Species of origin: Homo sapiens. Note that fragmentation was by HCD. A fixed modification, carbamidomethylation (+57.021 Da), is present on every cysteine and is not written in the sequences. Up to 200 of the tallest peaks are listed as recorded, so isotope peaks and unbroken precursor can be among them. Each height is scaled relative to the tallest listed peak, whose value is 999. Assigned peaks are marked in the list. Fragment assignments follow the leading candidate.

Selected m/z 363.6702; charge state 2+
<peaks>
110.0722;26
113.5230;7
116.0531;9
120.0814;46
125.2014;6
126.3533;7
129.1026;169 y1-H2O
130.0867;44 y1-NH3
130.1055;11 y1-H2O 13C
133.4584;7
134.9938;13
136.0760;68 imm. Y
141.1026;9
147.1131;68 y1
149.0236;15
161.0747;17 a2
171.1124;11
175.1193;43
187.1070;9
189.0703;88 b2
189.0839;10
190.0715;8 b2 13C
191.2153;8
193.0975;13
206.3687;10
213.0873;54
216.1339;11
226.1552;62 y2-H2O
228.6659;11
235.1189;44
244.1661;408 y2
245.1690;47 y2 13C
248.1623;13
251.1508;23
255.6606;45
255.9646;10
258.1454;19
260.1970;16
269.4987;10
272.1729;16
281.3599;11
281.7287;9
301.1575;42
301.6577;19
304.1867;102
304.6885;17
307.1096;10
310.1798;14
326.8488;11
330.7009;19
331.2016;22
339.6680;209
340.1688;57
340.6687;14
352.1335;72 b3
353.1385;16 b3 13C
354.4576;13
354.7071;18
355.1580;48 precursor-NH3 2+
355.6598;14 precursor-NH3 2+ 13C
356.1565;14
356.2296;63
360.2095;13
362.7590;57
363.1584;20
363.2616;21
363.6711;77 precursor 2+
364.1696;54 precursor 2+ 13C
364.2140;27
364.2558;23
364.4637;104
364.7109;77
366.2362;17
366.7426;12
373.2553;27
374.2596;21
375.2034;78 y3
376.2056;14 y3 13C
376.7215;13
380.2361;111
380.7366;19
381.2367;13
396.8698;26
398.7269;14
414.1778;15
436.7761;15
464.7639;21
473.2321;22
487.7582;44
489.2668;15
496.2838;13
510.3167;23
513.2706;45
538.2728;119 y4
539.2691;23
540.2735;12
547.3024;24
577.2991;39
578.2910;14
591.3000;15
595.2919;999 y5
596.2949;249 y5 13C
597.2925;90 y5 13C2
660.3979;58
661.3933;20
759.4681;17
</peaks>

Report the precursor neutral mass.
By the relation M = (m/z − 1.00728) × 2, M is 725.326 Da.

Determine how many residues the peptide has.
It contains 6 residues.

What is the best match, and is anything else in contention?
MGYMPK
Estimated probability: 98%

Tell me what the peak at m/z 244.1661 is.
You are looking at y2 at m/z 244.1661, which corresponds to the last 2 residues (PK), charge 1+.

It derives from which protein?
Coronin-1C (CORO1C, Q9ULV4), residues 317 to 322 (other genes whose proteins hold it: 1).

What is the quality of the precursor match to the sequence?
Calculated m/z: 363.6693; error: +2.5 ppm.